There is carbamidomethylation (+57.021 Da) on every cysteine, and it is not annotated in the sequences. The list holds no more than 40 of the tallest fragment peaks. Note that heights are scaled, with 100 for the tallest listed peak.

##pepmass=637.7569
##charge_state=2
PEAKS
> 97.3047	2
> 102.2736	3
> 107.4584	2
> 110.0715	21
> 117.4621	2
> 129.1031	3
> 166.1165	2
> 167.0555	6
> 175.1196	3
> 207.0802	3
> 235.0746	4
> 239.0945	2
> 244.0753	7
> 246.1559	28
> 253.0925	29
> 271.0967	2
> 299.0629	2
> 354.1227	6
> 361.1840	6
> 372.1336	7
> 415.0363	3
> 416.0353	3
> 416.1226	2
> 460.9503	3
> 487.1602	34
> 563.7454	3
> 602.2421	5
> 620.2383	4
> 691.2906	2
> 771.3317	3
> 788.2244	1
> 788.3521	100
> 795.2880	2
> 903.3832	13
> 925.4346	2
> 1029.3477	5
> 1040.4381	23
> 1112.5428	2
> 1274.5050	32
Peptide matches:
  AM(+31.99)HDPSQDDAR (probable, 90%)
Modifications: dioxidation on M2 | Error: -0.1 ppm | Matched intensity: 85% | Backbone bonds with an ion: 8 of 10 | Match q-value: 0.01 | Source protein: Succinate--CoA ligase [ADP-forming] subunit beta (sucC, P53593) | Protein's organism: Pseudomonas aeruginosa | Measured neutral mass: 1273.499 Da
Ion assignments: immonium H at 110.07, y1 at 175.12, a2 at 207.08, b2 at 235.07, y2 at 246.16, HD internal at 253.09, b3-H2O at 354.12, y3 at 361.18, b3 at 372.13, M(+31.99)HD internal at 416.12, b4 at 487.16, y10²⁺ at 602.24, y6 at 691.29, y7-NH3 at 771.33, y7 at 788.35, y8 at 903.38, b9 at 1029.35, y9 at 1040.44, parent at 1274.51

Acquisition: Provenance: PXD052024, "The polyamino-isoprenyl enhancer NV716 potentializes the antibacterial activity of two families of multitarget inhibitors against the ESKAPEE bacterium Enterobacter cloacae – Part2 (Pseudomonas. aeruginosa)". The sample material stems from Pseudomonas aeruginosa BWHPSA046. Experimental condition: strain: PAO1; material: total cell lysate; extract: streptavidin enrichment of desthiobiotin-clicked proteins. Cleavage enzyme: trypsin. The peptides were measured on Q Exactive Plus. Note that fragments of known charge are reported as if singly charged.